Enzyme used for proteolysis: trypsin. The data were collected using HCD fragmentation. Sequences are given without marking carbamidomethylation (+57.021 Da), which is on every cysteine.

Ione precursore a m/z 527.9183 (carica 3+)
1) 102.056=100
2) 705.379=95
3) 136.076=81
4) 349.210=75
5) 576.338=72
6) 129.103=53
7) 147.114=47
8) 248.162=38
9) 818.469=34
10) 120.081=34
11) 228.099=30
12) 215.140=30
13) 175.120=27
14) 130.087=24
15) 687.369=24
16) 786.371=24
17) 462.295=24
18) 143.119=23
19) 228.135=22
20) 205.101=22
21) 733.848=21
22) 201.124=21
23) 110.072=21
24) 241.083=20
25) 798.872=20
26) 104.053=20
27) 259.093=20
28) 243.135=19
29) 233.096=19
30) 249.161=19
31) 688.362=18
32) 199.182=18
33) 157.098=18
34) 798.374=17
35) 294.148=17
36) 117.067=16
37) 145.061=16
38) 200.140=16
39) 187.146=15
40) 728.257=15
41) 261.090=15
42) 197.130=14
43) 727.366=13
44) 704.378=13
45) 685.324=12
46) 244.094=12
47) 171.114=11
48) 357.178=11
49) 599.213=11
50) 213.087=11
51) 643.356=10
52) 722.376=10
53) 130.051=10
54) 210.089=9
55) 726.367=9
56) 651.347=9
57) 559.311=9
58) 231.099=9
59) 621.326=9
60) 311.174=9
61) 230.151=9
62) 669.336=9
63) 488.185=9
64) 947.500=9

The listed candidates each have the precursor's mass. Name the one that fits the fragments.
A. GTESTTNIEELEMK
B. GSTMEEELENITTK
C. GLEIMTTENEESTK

GSTMEEELENITTK, choice B.

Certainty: very strong
What each peak is: E immonium 102.056 | M immonium 104.053 | a2 117.067 | y1-H2O 129.103 | y1-NH3 130.087 | b2 145.061 | y1 147.114 | b3-H2O 228.099 | y2-H2O 230.151 | y2 248.162 | y3 349.210 | int. LEN 357.178 | y4 462.295 | b5-H2O 488.185 | y5-NH3 559.311 | y5 576.338 | y6-H2O 687.369 | y6 705.379 | y7 818.469 | y8 947.500